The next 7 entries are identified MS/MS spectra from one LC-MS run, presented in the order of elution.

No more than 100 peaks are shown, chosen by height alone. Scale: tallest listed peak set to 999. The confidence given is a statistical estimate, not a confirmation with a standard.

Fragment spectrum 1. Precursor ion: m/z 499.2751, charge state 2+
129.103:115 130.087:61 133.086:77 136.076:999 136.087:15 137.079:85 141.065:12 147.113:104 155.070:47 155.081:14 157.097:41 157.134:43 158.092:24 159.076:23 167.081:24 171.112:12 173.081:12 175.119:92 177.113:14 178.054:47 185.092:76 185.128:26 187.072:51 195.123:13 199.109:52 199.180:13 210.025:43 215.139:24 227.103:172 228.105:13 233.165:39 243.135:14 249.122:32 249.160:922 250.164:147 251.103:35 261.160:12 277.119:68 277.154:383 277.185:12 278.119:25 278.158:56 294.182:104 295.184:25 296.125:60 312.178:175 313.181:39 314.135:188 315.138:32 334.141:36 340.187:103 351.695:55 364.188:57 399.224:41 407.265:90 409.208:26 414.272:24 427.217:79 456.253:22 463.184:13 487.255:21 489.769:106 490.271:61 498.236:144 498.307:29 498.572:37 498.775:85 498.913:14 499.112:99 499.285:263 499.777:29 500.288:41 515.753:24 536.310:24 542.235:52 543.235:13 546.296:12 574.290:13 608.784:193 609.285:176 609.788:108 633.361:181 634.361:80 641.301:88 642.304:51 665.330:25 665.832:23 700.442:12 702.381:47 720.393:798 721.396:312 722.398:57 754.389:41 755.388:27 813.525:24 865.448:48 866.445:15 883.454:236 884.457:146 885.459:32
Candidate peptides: {"IYSPELFK selected as M+1": "99%"}
Fragment assignments:
129.103: y1-H2O
130.087: y1-NH3
136.076: immonium Y
137.079: immonium Y+i
147.113: y1
157.097: internal SP-CO
167.081: internal SP-H2O
185.092: internal SP
199.109: internal PE-CO
215.139: internal EL-CO
227.103: internal PE
228.105: internal PE+i
233.165: internal LF-CO
243.135: internal EL
249.160: a2
250.164: a2+i
251.103: internal YS
261.160: internal LF
277.154: b2
278.158: b2+i
294.182: y2
295.184: y2+i
296.125: internal SPE-H2O
314.135: internal SPE
315.138: internal SPE+i
340.187: internal PEL
351.695: y6-H2O(2+)
364.188: b3
407.265: y3
427.217: internal SPEL
487.255: internal PELF
489.769: p-H2O(2+)
490.271: p-H2O(2+)+i
498.775: p(2+)
536.310: y4
633.361: y5
634.361: y5+i
702.381: y6-H2O
720.393: y6
721.396: y6+i
722.398: y6+2i
865.448: y7-H2O
866.445: y7-H2O+i
883.454: y7
884.457: y7+i
885.459: y7+2i

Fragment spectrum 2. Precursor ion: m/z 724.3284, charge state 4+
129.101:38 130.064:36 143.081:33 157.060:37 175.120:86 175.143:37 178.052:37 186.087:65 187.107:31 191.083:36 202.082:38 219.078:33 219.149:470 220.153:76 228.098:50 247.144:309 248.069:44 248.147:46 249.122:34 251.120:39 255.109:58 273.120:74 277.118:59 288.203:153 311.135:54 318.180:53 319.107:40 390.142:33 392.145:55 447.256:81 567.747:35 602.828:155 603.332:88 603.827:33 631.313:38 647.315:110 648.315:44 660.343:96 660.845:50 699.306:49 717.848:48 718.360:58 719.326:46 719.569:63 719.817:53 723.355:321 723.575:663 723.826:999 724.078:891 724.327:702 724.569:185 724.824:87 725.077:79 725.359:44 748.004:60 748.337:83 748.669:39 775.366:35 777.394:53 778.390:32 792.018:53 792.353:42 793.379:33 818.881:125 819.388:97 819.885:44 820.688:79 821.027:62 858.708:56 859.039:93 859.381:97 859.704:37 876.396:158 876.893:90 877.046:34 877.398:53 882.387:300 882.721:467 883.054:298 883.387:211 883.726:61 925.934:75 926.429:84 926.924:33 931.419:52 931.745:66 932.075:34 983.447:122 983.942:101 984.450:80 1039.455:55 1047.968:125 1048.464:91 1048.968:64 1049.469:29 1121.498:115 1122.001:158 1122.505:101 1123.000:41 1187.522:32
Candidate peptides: {"VFANSMFEDVDSDDDKC(cam)ITREELR selected as M+3": "99%"}
Fragment assignments:
175.120: y1
186.087: internal AN
191.083: internal SM-CO
202.082: internal NS
219.078: internal SM
219.149: a2
220.153: a2+i
247.144: b2
248.147: b2+i
249.122: internal FE-CO
255.109: internal ANS-H2O
273.120: internal ANS
277.118: internal FE
288.203: y2
318.180: b3
392.145: internal FED
602.828: y9(2+)
603.332: y9(2+)+i
660.343: y10(2+)
660.845: y10(2+)+i
717.848: y11(2+)
719.326: p-NH3(4+)
723.575: p(4+)
723.826: p(4+)+i
724.078: p(4+)+2i
724.327: p(4+)+3i
748.004: y18(3+)
748.337: y18(3+)+i
748.669: y18(3+)+2i
775.366: y12(2+)
818.881: y13(2+)
819.388: y13(2+)+i
819.885: y13(2+)+2i
820.688: y20(3+)
821.027: y20(3+)+i
858.708: y21(3+)
859.039: y21(3+)+i
859.381: y21(3+)+2i
876.396: y14(2+)
876.893: y14(2+)+i
877.398: y14(2+)+2i
882.387: y22(3+)
882.721: y22(3+)+i
883.054: y22(3+)+2i
883.387: y22(3+)+3i
925.934: y15(2+)
926.429: y15(2+)+i
926.924: y15(2+)+2i
931.419: y23(3+)
983.447: y16(2+)
983.942: y16(2+)+i
984.450: y16(2+)+2i
1039.455: y17-NH3(2+)
1047.968: y17(2+)
1048.464: y17(2+)+i
1048.968: y17(2+)+2i
1049.469: y17(2+)+3i
1121.498: y18(2+)
1122.001: y18(2+)+i
1122.505: y18(2+)+2i
1123.000: y18(2+)+3i

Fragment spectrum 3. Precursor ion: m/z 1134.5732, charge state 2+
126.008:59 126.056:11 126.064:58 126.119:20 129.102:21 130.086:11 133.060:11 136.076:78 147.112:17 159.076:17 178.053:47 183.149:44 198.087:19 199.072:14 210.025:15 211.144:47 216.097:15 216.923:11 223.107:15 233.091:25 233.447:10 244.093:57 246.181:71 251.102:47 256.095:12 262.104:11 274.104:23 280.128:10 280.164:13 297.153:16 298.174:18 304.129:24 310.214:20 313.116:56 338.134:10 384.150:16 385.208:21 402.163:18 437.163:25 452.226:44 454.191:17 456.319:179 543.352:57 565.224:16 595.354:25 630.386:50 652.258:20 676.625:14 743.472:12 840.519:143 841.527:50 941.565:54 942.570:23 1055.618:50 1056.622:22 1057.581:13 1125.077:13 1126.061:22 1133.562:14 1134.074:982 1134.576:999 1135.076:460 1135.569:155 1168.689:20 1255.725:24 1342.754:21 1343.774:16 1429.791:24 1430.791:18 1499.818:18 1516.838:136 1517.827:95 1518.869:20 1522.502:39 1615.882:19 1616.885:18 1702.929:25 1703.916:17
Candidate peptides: {"YSADQSVSSSSLNTPLSSPIVK selected as M+1": "99%"}
Fragment assignments:
129.102: y1-H2O
130.086: y1-NH3
136.076: immonium Y
147.112: y1
159.076: internal SA
183.149: internal PL-CO
198.087: internal QS-H2O
211.144: internal PL
216.097: internal QS
223.107: a2
233.091: b2-H2O
244.093: internal DQ
246.181: y2
251.102: b2
256.095: internal SAD-H2O
262.104: internal SSS
274.104: internal SAD
280.164: internal PLS-H2O
298.174: internal PLS
304.129: b3-H2O
310.214: internal PIV
385.208: internal PLSS
402.163: internal SADQ
437.163: b4
456.319: y4
543.352: y5
565.224: b5
630.386: y6
652.258: b6
743.472: y7
840.519: y8
841.527: y8+i
941.565: y9
942.570: y9+i
1055.618: y10
1056.622: y10+i
1125.077: p-H2O(2+)
1134.074: p(2+)
1134.576: p(2+)+i
1135.076: p(2+)+2i
1135.569: p(2+)+3i
1168.689: y11
1255.725: y12
1342.754: y13
1429.791: y14
1430.791: y14+i
1499.818: y15-NH3
1516.838: y15
1615.882: y16
1616.885: y16+i
1702.929: y17

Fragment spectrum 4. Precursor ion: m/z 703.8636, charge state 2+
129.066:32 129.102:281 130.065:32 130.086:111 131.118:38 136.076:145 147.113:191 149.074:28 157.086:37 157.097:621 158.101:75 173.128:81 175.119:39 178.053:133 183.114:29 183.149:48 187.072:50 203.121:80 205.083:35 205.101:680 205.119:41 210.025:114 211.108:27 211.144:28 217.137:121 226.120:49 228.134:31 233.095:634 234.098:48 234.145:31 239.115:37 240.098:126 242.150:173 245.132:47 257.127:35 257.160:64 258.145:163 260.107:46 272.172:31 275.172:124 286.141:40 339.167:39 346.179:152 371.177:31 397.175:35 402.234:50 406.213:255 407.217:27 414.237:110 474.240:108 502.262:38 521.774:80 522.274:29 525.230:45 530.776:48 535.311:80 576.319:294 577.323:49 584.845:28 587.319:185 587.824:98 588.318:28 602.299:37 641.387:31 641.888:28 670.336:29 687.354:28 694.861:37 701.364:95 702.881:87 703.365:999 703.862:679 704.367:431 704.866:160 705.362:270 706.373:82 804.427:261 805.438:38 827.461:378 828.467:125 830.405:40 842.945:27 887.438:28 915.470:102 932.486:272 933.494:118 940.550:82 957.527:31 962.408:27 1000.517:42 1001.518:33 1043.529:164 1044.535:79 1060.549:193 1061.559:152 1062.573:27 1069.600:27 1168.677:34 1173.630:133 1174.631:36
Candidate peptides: {"TMIQQVEGLMQK selected as M+1": "99%"}
Fragment assignments:
129.102: y1-H2O
130.086: y1-NH3
147.113: y1
187.072: internal EG
205.101: a2
217.137: internal MI-CO
228.134: internal QV
233.095: b2
234.098: b2+i
242.150: internal IQ
245.132: internal MI
257.127: internal QQ
257.160: y2-H2O
258.145: y2-NH3
260.107: internal MQ
275.172: y2
286.141: internal VEG
346.179: b3
406.213: y3
407.217: y3+i
474.240: b4
502.262: y4-NH3
521.774: y9-H2O(2+)
522.274: y9-H2O(2+)+i
530.776: y9(2+)
576.319: y5
577.323: y5+i
587.319: y10(2+)
587.824: y10(2+)+i
602.299: b5
687.354: y6-H2O
694.861: p-NH3(2+)
701.364: b6
703.365: p(2+)
703.862: p(2+)+i
704.367: p(2+)+2i
704.866: p(2+)+3i
804.427: y7
805.438: y7+i
830.405: b7
887.438: b8
915.470: y8-NH3
932.486: y8
933.494: y8+i
1000.517: b9
1001.518: b9+i
1043.529: y9-NH3
1044.535: y9-NH3+i
1060.549: y9
1061.559: y9+i
1173.630: y10
1174.631: y10+i

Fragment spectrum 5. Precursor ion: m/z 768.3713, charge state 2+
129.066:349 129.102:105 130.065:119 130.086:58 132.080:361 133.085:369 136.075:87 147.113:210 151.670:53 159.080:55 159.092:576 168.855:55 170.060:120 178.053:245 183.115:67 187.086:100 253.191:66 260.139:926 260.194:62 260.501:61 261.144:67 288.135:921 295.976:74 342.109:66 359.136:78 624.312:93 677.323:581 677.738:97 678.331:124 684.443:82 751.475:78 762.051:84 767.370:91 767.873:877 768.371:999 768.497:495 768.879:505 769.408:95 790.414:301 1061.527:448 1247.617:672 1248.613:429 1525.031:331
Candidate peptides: {"TWWGDVLGNDMLK selected as M+1": "99%"}
Fragment assignments:
129.102: y1-H2O
130.086: y1-NH3
147.113: y1
159.092: immonium W
260.139: a2
260.194: y2
261.144: a2+i
288.135: b2
359.136: internal WGD
624.312: y11(2+)
677.323: y6
678.331: y6+i
767.873: p(2+)
768.371: p(2+)+i
768.879: p(2+)+2i
790.414: y7
1061.527: y10
1247.617: y11
1248.613: y11+i

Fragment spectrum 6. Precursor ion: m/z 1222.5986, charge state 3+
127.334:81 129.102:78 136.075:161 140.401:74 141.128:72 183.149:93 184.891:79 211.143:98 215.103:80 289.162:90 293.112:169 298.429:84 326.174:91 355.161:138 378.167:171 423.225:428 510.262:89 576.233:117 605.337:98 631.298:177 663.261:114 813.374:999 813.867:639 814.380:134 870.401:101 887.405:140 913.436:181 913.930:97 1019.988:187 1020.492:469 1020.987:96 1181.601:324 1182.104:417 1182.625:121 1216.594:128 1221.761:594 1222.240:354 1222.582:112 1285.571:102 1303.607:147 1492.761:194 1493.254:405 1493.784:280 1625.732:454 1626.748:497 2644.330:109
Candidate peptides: {"DVYESSPPLDSLPLINVSLPEQQQQQQNNNNR selected as M+1": "90%"}
Fragment assignments:
136.075: immonium Y
183.149: internal PL-CO
211.143: internal PL
215.103: b2
289.162: y2
293.112: internal YE
326.174: internal PLD
355.161: internal PEQ
378.167: b3
423.225: internal PPLD
576.233: b5-H2O
631.298: y5
663.261: b6-H2O
813.374: y13(2+)
887.405: y7
913.436: y15(2+)
913.930: y15(2+)+i
1019.988: y17(2+)
1020.492: y17(2+)+i
1020.987: y17(2+)+2i
1181.601: y20(2+)
1182.104: y20(2+)+i
1216.594: p-NH3(3+)
1303.607: b12
1492.761: y26(2+)
1493.254: y26(2+)+i
1625.732: y13
1626.748: y13+i

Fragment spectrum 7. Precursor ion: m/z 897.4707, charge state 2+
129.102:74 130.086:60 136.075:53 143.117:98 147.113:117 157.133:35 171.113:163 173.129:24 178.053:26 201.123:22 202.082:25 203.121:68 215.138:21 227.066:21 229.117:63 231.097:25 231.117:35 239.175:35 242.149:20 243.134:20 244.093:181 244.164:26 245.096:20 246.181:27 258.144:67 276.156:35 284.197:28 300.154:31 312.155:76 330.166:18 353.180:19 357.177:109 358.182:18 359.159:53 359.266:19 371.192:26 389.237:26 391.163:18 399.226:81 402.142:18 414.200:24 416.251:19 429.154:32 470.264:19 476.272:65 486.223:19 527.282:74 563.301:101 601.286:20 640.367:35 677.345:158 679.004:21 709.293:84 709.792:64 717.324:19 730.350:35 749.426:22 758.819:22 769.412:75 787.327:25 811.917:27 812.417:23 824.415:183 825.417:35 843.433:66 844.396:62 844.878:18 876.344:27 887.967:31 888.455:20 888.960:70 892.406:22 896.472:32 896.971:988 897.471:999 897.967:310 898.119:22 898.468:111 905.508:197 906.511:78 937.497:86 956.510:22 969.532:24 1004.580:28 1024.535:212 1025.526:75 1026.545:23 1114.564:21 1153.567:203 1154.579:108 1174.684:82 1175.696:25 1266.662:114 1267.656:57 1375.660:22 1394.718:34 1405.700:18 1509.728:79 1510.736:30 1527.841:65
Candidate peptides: {"VAIDQLESLFNSSLEK selected as M+1": "99%"}
Fragment assignments:
129.102: y1-H2O
130.086: y1-NH3
143.117: a2
147.113: y1
171.113: b2
173.129: internal SL-CO
201.123: internal SL
202.082: internal NS
215.138: internal LE-CO
229.117: internal ID
242.149: internal QL
243.134: internal LE
244.093: internal DQ
245.096: internal DQ+i
258.144: y2-H2O
276.156: y2
284.197: b3
300.154: internal AID
312.155: internal LES-H2O
330.166: internal LES
353.180: internal QLE-H2O
357.177: internal IDQ
358.182: internal IDQ+i
371.192: internal QLE
389.237: y3
399.226: b4
470.264: internal IDQL
476.272: y4
486.223: internal DQLE
527.282: b5
563.301: y5
640.367: b6
677.345: y6
769.412: b7
811.917: y14(2+)
812.417: y14(2+)+i
824.415: y7
825.417: y7+i
887.967: p-H2O(2+)
888.455: p-NH3(2+)
888.960: p-NH3(2+)+i
896.971: p(2+)
897.471: p(2+)+i
897.967: p(2+)+2i
898.468: p(2+)+3i
937.497: y8
969.532: b9
1024.535: y9
1153.567: y10
1154.579: y10+i
1266.662: y11
1267.656: y11+i
1394.718: y12
1509.728: y13
1510.736: y13+i

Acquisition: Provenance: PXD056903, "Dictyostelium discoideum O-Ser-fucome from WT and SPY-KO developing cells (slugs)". The sample originates from Dictyostelium discoideum. Anti-FOS antibody bead immunoprecipitation from CHAPS lysate, elution with methylfucoside in urea, reduction, alkylation, LysC/trypsin digestion, C18 cleanup; nanoLC 75 min gradient, Q Exactive Plus, stepped HCD, top 20. Sample conditions: strain: AX3; genotype: wild type; treatment: immunoprecipitation with anti-O-Ser-fucose antibody; extract: anti-FOS immunoprecipitate. The peptides come from proteins digested with trypsin. Data were collected with HCD fragmentation on Q Exactive Plus.